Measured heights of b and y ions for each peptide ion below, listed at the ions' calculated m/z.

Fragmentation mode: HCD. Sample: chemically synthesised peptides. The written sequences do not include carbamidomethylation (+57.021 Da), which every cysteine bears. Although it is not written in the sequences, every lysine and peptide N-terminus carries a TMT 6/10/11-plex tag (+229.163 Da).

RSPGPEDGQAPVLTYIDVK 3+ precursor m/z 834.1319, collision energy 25
    376.276 : 0.570 y1+
    386.271 : 0.030 b1+
    427.240 : 0.050 b6++
    473.303 : 0.060 b2+
    475.344 : 0.440 y2+
    484.754 : 1.000 b7++
    577.294 : 0.130 b9++
    590.371 : 0.420 y3+
    612.812 : 0.510 b10++
    638.889 : 0.190 y9++
    661.339 : 0.060 b11++
    674.408 : 0.070 y10++
    703.455 : 0.410 y4+
    710.873 : 0.350 b12++
    767.415 : 0.690 b13++
    817.939 : 0.620 b14++
    824.461 : 0.080 y13++
    866.518 : 0.280 y5+
    899.470 : 0.480 b15++
    956.012 : 0.340 b16++
    966.020 : 0.050 y16++
    967.566 : 0.380 y6+
    1013.526 : 0.440 b17++
    1063.060 : 0.180 b18++
    1080.650 : 0.170 y7+
    1153.580 : 0.070 b9+
    1224.617 : 0.200 b10+
    1276.771 : 0.200 y9+
    1532.889 : 0.200 y12+

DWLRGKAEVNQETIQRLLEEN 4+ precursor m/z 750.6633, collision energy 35
    133.061 : 0.625 y1+
    262.103 : 0.075 y2+
    345.197 : 0.350 b1+
    391.146 : 0.050 y3+
    400.734 : 0.075 b4++
    472.278 : 0.275 b8+++
    505.301 : 0.075 b9+++
    531.276 : 0.050 b2+
    543.316 : 0.300 b10+++
    586.002 : 0.500 b11+++
    629.016 : 1.000 b12+++
    662.698 : 0.450 b13+++
    700.393 : 0.125 b14+++
    707.914 : 0.225 b8++
    743.079 : 0.250 b15+++
    757.448 : 0.075 b9++
    773.415 : 0.150 y6+
    786.098 : 0.075 y18+++
    795.113 : 0.275 b16+++
    800.462 : 0.100 b4+
    814.470 : 0.375 b10++
    823.792 : 0.200 y19+++
    832.808 : 0.150 b17+++
    870.502 : 0.250 b18+++
    878.499 : 0.100 b11++
    885.819 : 0.100 y20+++
    901.474 : 0.300 y7+
    913.517 : 0.500 b19+++
    943.020 : 0.075 b12++
    956.531 : 0.300 b20+++
    993.544 : 0.125 b13++
    1014.558 : 0.175 y8+
    1115.605 : 0.300 y9+
    1244.648 : 0.100 y10+

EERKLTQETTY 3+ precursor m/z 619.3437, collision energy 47
    182.081 : 1.000 y1+
    283.129 : 0.270 y2+
    322.682 : 0.120 b3++
    359.213 : 0.540 b1+
    488.255 : 0.400 b2+
    501.311 : 0.080 b4++
    608.377 : 0.180 b6++
    644.357 : 0.530 b3+
    672.406 : 0.100 b7++
    736.927 : 0.060 b8++
    787.451 : 0.060 b9++

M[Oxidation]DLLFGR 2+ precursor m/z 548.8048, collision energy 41
    175.119 : 0.720 y1+
    232.140 : 0.140 y2+
    379.209 : 0.160 y3+
    492.233 : 0.130 b2+
    492.293 : 0.100 y4+
    605.377 : 1.000 y5+
    718.401 : 0.090 b4+
    720.404 : 0.420 y6+

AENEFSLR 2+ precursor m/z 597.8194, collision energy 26
    175.119 : 0.530 y1+
    288.203 : 0.080 y2+
    301.207 : 0.160 b1+
    430.250 : 0.230 b2+
    522.303 : 0.660 y4+
    673.335 : 1.000 b4+
    765.389 : 0.310 y6+
    820.404 : 0.380 b5+
    894.432 : 0.210 y7+
    907.436 : 0.560 b6+
    1020.520 : 0.690 b7+

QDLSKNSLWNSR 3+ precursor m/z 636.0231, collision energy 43
    175.119 : 0.570 y1+
    262.151 : 0.160 y2+
    358.229 : 0.330 b1+
    376.194 : 0.130 y3+
    473.256 : 1.000 b2+
    515.818 : 0.210 b5++
    562.273 : 0.200 y4+
    572.840 : 0.260 b6++
    586.340 : 0.210 b3+
    616.356 : 0.440 b7++
    617.349 : 0.080 y8++
    660.865 : 0.060 y9++
    672.898 : 0.160 b8++
    675.357 : 0.100 y5+
    717.407 : 0.170 y10++
    762.389 : 0.150 y6+
    765.938 : 0.050 b9++
    774.920 : 0.050 y11++
    866.475 : 0.090 b11++

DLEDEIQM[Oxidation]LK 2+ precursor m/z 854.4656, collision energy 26
    345.197 : 0.480 b1+
    376.276 : 0.790 y1+
    458.281 : 0.210 b2+
    489.360 : 0.270 y2+
    587.324 : 0.380 b3+
    636.395 : 0.170 y3+
    702.351 : 1.000 b4+
    764.454 : 0.230 y4+
    831.393 : 0.370 b5+
    877.538 : 0.180 y5+
    944.477 : 0.340 b6+
    1006.580 : 0.490 y6+
    1072.536 : 0.250 b7+
    1121.607 : 0.180 y7+
    1219.571 : 0.110 b8+
    1250.650 : 0.110 y8+
    1332.655 : 0.170 b9+
    1363.734 : 0.150 y9+

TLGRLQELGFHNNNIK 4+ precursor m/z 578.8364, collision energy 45
    329.216 : 0.060 b4++
    331.218 : 0.090 b1+
    376.276 : 0.940 y1+
    385.758 : 0.020 b5++
    444.302 : 0.090 b2+
    449.787 : 0.070 b6++
    484.777 : 0.020 y6++
    489.360 : 0.260 y2+
    494.619 : 0.020 b11+++
    501.323 : 0.070 b3+
    514.309 : 0.340 b7++
    532.633 : 0.060 b12+++
    570.648 : 0.020 b13+++
    570.851 : 0.150 b8++
    599.361 : 1.000 b9++
    603.403 : 0.160 y3+
    657.424 : 0.020 b4+
    672.896 : 0.490 b10++
    717.446 : 0.110 y4+
    741.425 : 0.050 b11++
    770.509 : 0.020 b5+
    798.446 : 0.040 b12++
    831.489 : 0.070 y5+
    855.468 : 0.010 b13++
    968.547 : 0.020 y6+
    1027.610 : 0.060 b7+
    1115.616 : 0.010 y7+
    1140.694 : 0.020 b8+
    1197.715 : 0.170 b9+
    1344.784 : 0.030 b10+

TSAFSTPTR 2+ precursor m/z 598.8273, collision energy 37
    175.119 : 1.000 y1+
    276.167 : 0.050 y2+
    331.218 : 0.413 b1+
    373.219 : 0.375 y3+
    418.250 : 0.325 b2+
    474.267 : 0.150 y4+
    489.287 : 0.750 b3+
    561.299 : 0.200 y5+
    636.355 : 0.725 b4+
    708.367 : 0.238 y6+
    723.387 : 0.837 b5+
    779.405 : 0.250 y7+
    824.435 : 0.788 b6+
    866.437 : 0.562 y8+
    921.488 : 0.012 b7+
    1022.536 : 0.238 b8+

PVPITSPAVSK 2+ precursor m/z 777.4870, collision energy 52
    327.223 : 0.290 b1+
    376.276 : 0.320 y1+
    426.291 : 1.000 b2+
    463.308 : 0.430 y2+
    523.344 : 0.060 b3+
    562.376 : 0.120 y3+
    633.413 : 0.040 y4+
    636.428 : 0.070 b4+
    730.466 : 0.100 y5+
    737.476 : 0.030 b5+
    817.498 : 0.020 y6+

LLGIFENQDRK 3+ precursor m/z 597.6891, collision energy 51
    266.692 : 0.090 y2++
    343.254 : 0.590 b1+
    376.276 : 0.360 y1+
    388.235 : 0.010 y4++
    445.256 : 0.020 y5++
    456.338 : 0.330 b2+
    513.360 : 1.000 b3+
    532.377 : 0.090 y2+
    626.444 : 0.290 b4+
    773.512 : 0.050 b5+
    889.505 : 0.020 y5+
    902.555 : 0.020 b6+
    1165.616 : 0.020 y7+
    1335.722 : 0.020 y9+

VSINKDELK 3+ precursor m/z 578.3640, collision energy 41
    329.239 : 0.480 b1+
    376.276 : 0.820 y1+
    416.271 : 0.400 b2+
    489.360 : 0.350 y2+
    529.355 : 0.130 b3+
    558.345 : 0.630 b6++
    602.869 : 0.330 y6++
    618.402 : 0.480 y3+
    622.866 : 0.600 b7++
    659.411 : 0.100 y7++
    702.927 : 1.000 y8++
    733.429 : 0.310 y4+
    1244.725 : 0.080 b7+

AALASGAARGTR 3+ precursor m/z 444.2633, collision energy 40
    175.119 : 0.490 y1+
    301.207 : 0.270 b1+
    333.188 : 0.320 y3+
    344.696 : 0.080 y7++
    372.244 : 0.990 b2+
    388.212 : 0.060 y8++
    423.731 : 0.110 y9++
    480.273 : 0.220 y10++
    485.328 : 1.000 b3+
    499.801 : 0.060 b9++
    515.791 : 0.290 y11++
    556.366 : 0.490 b4+
    578.835 : 0.180 b11++
    700.419 : 0.210 b6+
    771.456 : 0.080 b7+
    775.417 : 0.090 y8+
    846.454 : 0.090 y9+

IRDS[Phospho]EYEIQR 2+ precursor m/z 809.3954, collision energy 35
    175.119 : 1.000 y1+
    303.178 : 0.130 y2+
    343.254 : 0.170 b1+
    416.262 : 0.510 y3+
    499.355 : 0.220 b2+
    545.304 : 0.070 y4+
    601.768 : 0.110 b7++
    614.382 : 0.440 b3+
    708.367 : 0.270 y5+
    837.410 : 0.260 y6+
    1004.408 : 0.200 y7+